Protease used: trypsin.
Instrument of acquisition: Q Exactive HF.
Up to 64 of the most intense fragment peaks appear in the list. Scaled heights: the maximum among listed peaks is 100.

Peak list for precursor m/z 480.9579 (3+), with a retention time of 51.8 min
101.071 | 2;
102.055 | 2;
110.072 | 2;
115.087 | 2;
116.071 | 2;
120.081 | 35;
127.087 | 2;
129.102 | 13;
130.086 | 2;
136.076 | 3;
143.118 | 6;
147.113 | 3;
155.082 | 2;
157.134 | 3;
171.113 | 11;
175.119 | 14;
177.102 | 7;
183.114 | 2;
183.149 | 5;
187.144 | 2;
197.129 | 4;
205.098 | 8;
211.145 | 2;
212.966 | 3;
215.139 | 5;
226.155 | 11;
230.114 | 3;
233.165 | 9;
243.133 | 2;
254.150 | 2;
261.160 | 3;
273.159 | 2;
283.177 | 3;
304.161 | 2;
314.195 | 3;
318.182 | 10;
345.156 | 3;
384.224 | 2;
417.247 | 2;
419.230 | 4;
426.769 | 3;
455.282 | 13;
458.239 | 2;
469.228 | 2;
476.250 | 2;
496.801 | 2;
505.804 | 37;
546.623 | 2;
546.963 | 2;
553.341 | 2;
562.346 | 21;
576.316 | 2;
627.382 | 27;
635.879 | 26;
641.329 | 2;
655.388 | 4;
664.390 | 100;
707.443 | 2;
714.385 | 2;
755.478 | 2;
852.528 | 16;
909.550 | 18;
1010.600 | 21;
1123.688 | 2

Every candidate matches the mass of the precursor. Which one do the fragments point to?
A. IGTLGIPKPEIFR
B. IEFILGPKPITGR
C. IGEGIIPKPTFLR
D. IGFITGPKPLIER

IGFITGPKPLIER, listed as D. Matches (b and y ions) = 4 for A, 3 for B, 4 for C and 18 for D.

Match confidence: confident, 99%
Peak assignments: 175.12 -> y1, 304.16 -> y2, 417.25 -> y3, 627.38 -> y5, 314.20 -> y5(2+), 755.48 -> y6, 852.53 -> y7, 426.77 -> y7(2+), 909.55 -> y8, 455.28 -> y8(2+), 1010.60 -> y9, 505.80 -> y9(2+), 1123.69 -> y10, 562.35 -> y10(2+), 635.88 -> y11(2+), 664.39 -> y12(2+), 171.11 -> b2, 318.18 -> b3, 496.80 -> y9-18(2+), 553.34 -> y10-18(2+), 655.39 -> y12-18(2+), 143.12 -> a2, 127.09 -> int(GP-28), 155.08 -> int(GP), 177.10 -> int(GF-28), 183.15 -> int(PL-28), 187.14 -> int(IT-28), 197.13 -> int(IT-18), 205.10 -> int(GF), 211.15 -> int(PL), 215.14 -> int(IT), 226.16 -> int(PK), 233.17 -> int(FI-28), 243.13 -> int(IE), 261.16 -> int(FI), 283.18 -> int(GPK), 384.22 -> int(TGPK), 419.23 -> int(GFIT), 102.06 -> imm(E), 120.08 -> imm(F)